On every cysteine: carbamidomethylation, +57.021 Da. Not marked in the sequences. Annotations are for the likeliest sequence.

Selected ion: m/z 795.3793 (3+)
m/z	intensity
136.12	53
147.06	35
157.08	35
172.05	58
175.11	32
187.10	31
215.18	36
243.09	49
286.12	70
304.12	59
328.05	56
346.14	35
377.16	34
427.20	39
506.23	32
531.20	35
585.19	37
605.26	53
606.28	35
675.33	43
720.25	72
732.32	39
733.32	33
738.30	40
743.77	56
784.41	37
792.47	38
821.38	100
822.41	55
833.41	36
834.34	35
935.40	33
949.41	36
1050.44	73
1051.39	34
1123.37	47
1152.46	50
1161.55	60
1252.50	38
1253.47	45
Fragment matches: y1 at 147.06 | y3 at 377.16 | y4 at 506.23 | y5 at 605.26 | y6 at 720.25 | y7 at 821.38 | y8 at 949.41 | y9 at 1050.44 | y11 at 1252.50 | b2 at 175.11 | b3 at 304.12 | y7 iso1 at 822.41 | y9 iso1 at 1051.39
Interpretation: SSELSVDETLATTTQTDVETEK, 0.99
Modified residues: none | Theoretical neutral mass: 2383.1126 Da | Precursor mass error: +1.5 ppm | Taxon: Trichodesmium erythraeum | Neutral mass: 2383.116 Da

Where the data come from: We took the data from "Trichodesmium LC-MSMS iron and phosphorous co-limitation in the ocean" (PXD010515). Sample from Trichodesmium erythraeum IMS101. Trichodesmium erythraeum IMS101 was grown under replete, iron-limited, phosphorus-limited and Fe/P co-limited conditions. Cell lines had been selected under 380 or 750 ppm CO2 for about 7 years. The study compares label-free proteomes across nutrient and CO2 treatments with three biological replicates each. The enzyme used for digestion was trypsin. Acquisition instrument: Orbitrap Fusion. The fragment scans are low resolution (about ±0.5 m/z).